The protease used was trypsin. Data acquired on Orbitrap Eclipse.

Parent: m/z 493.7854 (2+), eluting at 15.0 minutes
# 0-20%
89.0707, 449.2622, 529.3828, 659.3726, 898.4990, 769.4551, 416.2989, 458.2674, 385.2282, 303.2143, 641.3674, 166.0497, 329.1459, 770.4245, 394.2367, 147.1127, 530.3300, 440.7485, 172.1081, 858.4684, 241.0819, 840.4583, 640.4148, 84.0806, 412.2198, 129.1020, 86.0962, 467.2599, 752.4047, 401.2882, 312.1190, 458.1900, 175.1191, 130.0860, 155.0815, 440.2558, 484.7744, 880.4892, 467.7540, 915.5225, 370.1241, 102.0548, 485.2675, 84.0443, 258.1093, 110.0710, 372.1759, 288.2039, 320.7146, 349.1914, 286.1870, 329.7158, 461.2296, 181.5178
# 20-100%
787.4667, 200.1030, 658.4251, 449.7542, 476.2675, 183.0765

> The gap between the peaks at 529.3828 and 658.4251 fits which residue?
Gap: 129.0423 | Match: glutamate (E) | Residue mass: 129.0426

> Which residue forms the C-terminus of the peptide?
K, lysine.

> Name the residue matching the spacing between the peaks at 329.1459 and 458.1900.
Observed difference: 129.0441. Matching residue: glutamate (E). Residue mass: 129.0426.

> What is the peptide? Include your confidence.
AQEELLRK, almost certain

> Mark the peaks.
787.4667 y(6); 200.1030 b(2); 658.4251 y(5); 449.7542 y(7)-NH3(2+); 183.0765 b(2)-NH3; 449.2622 y(7)-H2O(2+); 529.3828 y(4); 898.4990 y(7)-NH3; 769.4551 y(6)-H2O; 416.2989 y(3); 458.2674 y(7)(2+); 385.2282 y(6)-H2O(2+); 303.2143 y(2); 329.1459 b(3); 394.2367 y(6)(2+); 147.1127 y(1); 172.1081 a(2); 840.4583 b(7); 640.4148 y(5)-H2O; 84.0806 imm K-NH3; 412.2198 b(7)-NH3(2+); 129.1020 y(1)-H2O; 86.0962 imm L/I; 312.1190 b(3)-NH3; 458.1900 b(4); 130.0860 y(1)-NH3; 915.5225 y(7); 102.0548 imm E; 485.2675 parent-NH3(2+); 84.0443 imm E-H2O; 258.1093 int. QE; 372.1759 int. EEL; 320.7146 y(5)-H2O(2+); 286.1870 y(2)-NH3; 329.7158 y(5)(2+)